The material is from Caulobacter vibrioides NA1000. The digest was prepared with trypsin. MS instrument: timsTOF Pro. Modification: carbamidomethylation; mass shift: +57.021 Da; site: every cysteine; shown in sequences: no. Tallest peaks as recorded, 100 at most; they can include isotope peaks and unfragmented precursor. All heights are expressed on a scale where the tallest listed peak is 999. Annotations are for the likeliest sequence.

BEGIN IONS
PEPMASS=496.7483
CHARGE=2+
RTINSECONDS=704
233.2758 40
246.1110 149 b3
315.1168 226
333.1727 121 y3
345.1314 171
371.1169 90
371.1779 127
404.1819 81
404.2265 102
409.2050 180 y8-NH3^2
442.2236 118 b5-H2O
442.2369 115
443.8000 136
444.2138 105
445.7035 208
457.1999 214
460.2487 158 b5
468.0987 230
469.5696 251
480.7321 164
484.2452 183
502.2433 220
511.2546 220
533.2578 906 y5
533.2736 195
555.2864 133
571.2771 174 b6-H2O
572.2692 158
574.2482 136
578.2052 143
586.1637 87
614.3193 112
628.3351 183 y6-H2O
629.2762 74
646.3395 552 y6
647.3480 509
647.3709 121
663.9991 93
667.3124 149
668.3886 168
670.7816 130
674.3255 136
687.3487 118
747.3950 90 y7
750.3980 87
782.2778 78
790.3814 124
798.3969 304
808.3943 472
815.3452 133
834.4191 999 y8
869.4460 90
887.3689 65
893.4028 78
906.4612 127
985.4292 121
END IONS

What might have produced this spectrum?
{"SASTLEAEGK": "firm, 98%"}

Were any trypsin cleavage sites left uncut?
No missed sites.

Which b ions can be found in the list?
b3 and b5.